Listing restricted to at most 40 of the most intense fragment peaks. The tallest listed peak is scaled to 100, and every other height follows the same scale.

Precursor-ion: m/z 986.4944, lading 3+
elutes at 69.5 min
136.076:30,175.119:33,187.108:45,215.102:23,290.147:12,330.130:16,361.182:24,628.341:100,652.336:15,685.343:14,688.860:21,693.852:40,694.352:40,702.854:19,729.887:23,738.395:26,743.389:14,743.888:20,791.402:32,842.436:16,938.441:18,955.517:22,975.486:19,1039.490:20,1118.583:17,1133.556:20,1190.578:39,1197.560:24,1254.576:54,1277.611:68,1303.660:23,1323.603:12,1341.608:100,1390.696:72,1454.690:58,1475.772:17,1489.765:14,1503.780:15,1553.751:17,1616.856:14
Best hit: DVDIRKDLYANTVLSGGTTM(+15.99)YPGIADR, probability 99%
Modifications: oxidation on M20
Monoisotopic mass: 2956.4600 Da
Mass error: +0.5 ppm
Share of listed intensity explained: 92%
Fragment annotation: immonium Y 136.076, y1 175.119, a2 187.108, b2 215.102, y2 290.147, b3 330.130, y3 361.182, y6 628.341, b11^2+ 652.336, b12-H2O^2+ 693.852, b12-NH3^2+ 694.352, b12^2+ 702.854, b13-H2O^2+ 743.389, b13-NH3^2+ 743.888, y7 791.402, b7 842.436, y8 938.441, b8 955.517, y9-CH4SO 975.486, y9 1039.490, b9 1118.583, y11-CH4SO 1133.556, y12-CH4SO 1190.578, y11 1197.560, y12 1254.576, y13-CH4SO 1277.611, b11 1303.660, y13-H2O 1323.603, y13 1341.608, y14-CH4SO 1390.696, y14 1454.690, y15-CH4SO 1489.765, b13 1503.780, y15 1553.751, b14 1616.856

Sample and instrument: Sampled organism(s): Homo sapiens. The sample: clinical group: histologically normal; time: fetal; material: gut; extract: basic reversed-phase peptide fractionation; method: basic reversed-phase fractionation, LTQ Orbitrap Elite; fraction: 17. Note that fragmentation was by HCD.